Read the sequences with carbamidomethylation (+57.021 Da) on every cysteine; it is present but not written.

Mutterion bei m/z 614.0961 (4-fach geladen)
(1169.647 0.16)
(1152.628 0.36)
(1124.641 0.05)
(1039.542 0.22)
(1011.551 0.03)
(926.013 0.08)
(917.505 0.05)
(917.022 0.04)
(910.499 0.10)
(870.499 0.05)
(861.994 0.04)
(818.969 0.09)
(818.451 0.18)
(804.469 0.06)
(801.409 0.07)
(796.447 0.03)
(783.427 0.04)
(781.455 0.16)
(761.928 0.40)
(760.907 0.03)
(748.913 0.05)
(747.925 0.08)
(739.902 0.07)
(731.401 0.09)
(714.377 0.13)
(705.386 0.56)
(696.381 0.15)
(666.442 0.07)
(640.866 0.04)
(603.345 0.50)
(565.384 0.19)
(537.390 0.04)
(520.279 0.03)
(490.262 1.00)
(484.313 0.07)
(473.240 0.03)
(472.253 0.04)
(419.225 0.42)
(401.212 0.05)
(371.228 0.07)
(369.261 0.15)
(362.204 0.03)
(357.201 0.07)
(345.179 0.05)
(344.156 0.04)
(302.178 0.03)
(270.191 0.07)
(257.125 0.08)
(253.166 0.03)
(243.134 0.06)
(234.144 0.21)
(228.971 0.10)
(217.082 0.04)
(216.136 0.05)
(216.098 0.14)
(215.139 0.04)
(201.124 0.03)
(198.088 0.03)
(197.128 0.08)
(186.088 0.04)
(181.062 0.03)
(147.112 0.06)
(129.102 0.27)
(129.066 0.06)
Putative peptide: IRVPVTDEELKEILSQIAGQSK (99%)
Mods: none | Formula: C107H185N29O36 | Error: +0.6 ppm | Bonds covered: 17 of 21 | Stretches of unproven order: I1-R2, P4-V5, T6-D7, L14-S15
Peak labels: 147.11 y1 | 234.14 y2 | 362.20 y3 | 419.23 y4 | 490.26 y5 | 603.35 y6 | 302.18 y6++ | 731.40 y7 | 270.19 b2 | 369.26 b3 | 565.38 b5 | 781.46 b7 | 910.50 b8 | 1039.54 b9 | 520.28 b9++ | 1152.63 b10 | 640.87 b11++ | 705.39 b12++ | 761.93 b13++ | 861.99 b15++ | 926.01 b16++ | 129.10 y1-H2O | 216.14 y2-H2O | 345.18 y3-NH3 | 401.21 y4-H2O | 472.25 y5-H2O | 473.24 y5-NH3 | 714.38 y7-NH3 | 357.20 y7-H2O++ | 801.41 y8-NH3 | 253.17 b2-NH3 | 696.38 b12-H2O++ | 917.02 b16-H2O++ | 917.51 b16-NH3++ | 537.39 a5 | 1011.55 a9 | 129.07 int. AG | 186.09 int. GQ | 197.13 int. VP | 198.09 int. SQ-H2O | 201.12 int. VT | 215.14 int. EL-CO | 216.10 int. SQ | 217.08 int. TD | 243.13 int. EL | 257.13 int. AGQ | 344.16 int. AGQS | 371.23 int. ELK | 484.31 int. LKEI

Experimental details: Digest: trypsin. Spectra were acquired by HCD fragmentation; the instrument was Orbitrap Exploris 480.